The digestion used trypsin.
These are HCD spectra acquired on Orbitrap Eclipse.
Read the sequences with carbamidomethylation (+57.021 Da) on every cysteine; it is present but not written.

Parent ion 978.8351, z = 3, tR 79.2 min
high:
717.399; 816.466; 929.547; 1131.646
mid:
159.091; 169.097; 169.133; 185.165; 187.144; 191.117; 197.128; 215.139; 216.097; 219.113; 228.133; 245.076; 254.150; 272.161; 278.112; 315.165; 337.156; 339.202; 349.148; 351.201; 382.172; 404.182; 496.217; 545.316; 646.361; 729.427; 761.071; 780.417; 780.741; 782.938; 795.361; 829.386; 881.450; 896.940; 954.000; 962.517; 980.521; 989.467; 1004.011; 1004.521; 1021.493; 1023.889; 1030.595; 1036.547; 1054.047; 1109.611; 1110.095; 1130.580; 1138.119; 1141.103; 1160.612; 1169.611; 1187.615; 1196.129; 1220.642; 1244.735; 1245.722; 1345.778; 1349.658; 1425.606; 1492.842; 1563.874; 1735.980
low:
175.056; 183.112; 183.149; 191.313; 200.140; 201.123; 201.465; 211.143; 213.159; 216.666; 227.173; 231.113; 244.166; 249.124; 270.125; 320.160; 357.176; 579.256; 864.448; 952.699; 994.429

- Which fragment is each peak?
  183.149 int(PL-CO); 185.165 int(LV-CO); 187.144 int(TL-CO); 191.117 a(2); 197.128 int(TL-H2O); 211.143 int(PL); 213.159 int(LV); 215.139 int(TL); 216.097 int(NT); 219.113 b(2); 231.113 int(FT-H2O); 249.124 int(FT); 254.150 int(VAT-H2O); 272.161 int(VAT); 278.112 int(YN); 320.160 int(TAF); 349.148 int(AYN); 382.172 b(3); 496.217 b(4); 545.316 y(5); 579.256 b(5)-H2O; 646.361 y(6); 717.399 y(7); 816.466 y(8); 929.547 y(9); 954.000 y(19)-NH3²⁺; 962.517 y(19)²⁺; 994.429 b(9)-NH3; 1030.595 y(10); 1131.646 y(11); 1141.103 y(22)²⁺; 1160.612 y(23)-H2O²⁺; 1169.611 y(23)²⁺; 1244.735 y(12); 1345.778 y(13); 1425.606 b(14)-NH3; 1492.842 y(14); 1563.874 y(15); 1735.980 y(17)

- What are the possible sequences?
  1. FAYNTGPLM(ox)GMATAFTLTTLVATNARGK (confidence 98%)

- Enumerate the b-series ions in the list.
  b2, b3 and b4.

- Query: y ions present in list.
  y5, y6, y7, y8, y9, y10, y11, y12, y13, y14, y15, y17, y19, y22 and y23.